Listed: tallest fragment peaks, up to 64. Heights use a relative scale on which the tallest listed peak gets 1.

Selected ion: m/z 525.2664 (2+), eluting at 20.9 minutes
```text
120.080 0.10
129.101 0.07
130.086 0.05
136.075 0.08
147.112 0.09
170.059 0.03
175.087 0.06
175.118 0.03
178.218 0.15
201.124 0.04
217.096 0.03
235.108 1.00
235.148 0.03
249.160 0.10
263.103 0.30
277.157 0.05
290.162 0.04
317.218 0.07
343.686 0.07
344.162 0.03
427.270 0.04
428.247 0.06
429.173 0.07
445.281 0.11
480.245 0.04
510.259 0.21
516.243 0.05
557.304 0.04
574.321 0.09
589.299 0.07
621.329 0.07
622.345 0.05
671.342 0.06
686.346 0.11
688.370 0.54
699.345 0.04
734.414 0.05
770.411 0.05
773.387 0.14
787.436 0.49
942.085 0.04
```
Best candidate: DFVNEQGIK (prob. 99%)
Precursor error: -0.6 ppm
Protein match: Uncharacterized protein (I4F81_005985, A0ACC3BZZ0)
Ions assigned:
immonium F: 120.080
y1-H2O: 129.101
y1-NH3: 130.086
y1: 147.112
a2: 235.108
b2: 263.103
y3: 317.218
b3-H2O: 344.162
y4-H2O: 427.270
y4-NH3: 428.247
int NEQG: 429.173
y4: 445.281
y5: 574.321
y6-NH3: 671.342
y6: 688.370
y7-NH3: 770.411
y7: 787.436

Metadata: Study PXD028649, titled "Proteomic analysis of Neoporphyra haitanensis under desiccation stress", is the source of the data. The sample derives from Pyropia haitanensis. Recorded for this sample: material: thalli; treatment: desiccation to 5% relative water content. The proteins underwent trypsin digestion. Run on Orbitrap Fusion Lumos, fragmented with HCD.